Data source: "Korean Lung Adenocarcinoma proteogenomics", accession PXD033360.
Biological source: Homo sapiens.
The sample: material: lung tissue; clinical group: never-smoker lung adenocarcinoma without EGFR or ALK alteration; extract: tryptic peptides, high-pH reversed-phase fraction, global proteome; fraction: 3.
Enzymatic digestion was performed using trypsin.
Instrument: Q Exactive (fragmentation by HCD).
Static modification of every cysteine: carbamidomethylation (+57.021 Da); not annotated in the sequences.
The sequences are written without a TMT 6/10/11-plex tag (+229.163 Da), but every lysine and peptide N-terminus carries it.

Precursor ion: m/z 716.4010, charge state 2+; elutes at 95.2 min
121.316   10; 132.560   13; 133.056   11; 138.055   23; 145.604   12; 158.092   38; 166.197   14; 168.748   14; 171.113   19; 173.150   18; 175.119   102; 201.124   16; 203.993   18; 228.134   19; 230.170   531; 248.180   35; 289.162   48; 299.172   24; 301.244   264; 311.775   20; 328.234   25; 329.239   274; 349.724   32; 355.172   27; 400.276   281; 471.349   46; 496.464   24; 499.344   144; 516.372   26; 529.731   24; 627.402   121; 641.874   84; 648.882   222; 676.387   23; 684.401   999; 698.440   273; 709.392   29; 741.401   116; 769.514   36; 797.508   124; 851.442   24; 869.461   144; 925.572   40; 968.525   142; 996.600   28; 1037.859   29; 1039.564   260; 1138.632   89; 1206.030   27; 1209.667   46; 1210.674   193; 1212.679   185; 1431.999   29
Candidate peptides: {"VAVQAVQAM[+15.9949]NR": "near certain, 99%"}
Mods: oxidation on M9
Formula: C57[13C]4H107N18[15N]O18S
Monoisotopic mass: 1430.7867 Da
Precursor mass error: +0.5 ppm
Backbone bonds with an ion: 10 of 10
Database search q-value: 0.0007
Neutral mass: 1430.787 Da
Residues whose order the peaks leave open: none
Interpreted peaks: y1-NH3 (158.092) | y1 (175.119) | intact tag (230.170) | y2 (289.162) | internal AVQ (299.172) | a1 (301.244) | b1 (329.239) | b2 (400.276) | a3 (471.349) | b3 (499.344) | b4 (627.402) | p-CH4SO++ (684.401) | b5 (698.440) | y7-CH4SO (741.401) | a6 (769.514) | b6 (797.508) | y8-CH4SO (869.461) | b7 (925.572) | y9-CH4SO (968.525) | b8 (996.600) | y10-CH4SO (1039.564)